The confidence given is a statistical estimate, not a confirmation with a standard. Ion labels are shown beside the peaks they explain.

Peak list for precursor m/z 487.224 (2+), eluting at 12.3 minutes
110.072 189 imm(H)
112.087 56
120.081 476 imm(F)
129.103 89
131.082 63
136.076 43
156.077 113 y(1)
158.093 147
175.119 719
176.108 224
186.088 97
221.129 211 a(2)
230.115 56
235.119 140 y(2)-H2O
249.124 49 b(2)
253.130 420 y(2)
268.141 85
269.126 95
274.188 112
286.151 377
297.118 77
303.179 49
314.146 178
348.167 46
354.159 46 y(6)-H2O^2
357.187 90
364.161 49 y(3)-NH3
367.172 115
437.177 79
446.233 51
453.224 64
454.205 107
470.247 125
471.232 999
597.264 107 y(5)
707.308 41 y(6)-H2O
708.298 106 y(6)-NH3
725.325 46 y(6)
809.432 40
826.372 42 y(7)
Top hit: FTQDTQPH
Reliability: confident
Mods: none
Formula: C42H60N12O15
Intensity explained: 33%
Backbone bonds with an ion: 5 of 7
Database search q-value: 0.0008
From protein: Cytoplasmic dynein 1 heavy chain 1 (DYNC1H1, Q14204)
Protein positions: 2784-2791
Observed mass: 972.433 Da
Order not shown by the fragments: D4-Q6

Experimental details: The sample derives from Homo sapiens. The sample: strain: primary bone marrow mesenchymal stem cells; material: extracellular vesicles from conditioned medium; treatment: 3D dynamic aggregate culture; medium: alpha-MEM with 10% EV-depleted fetal bovine serum; extract: PEG precipitation, S-trap digest, high pH reversed-phase fractionation. Cleaved with trypsin. MS/MS acquired on Q Exactive HF.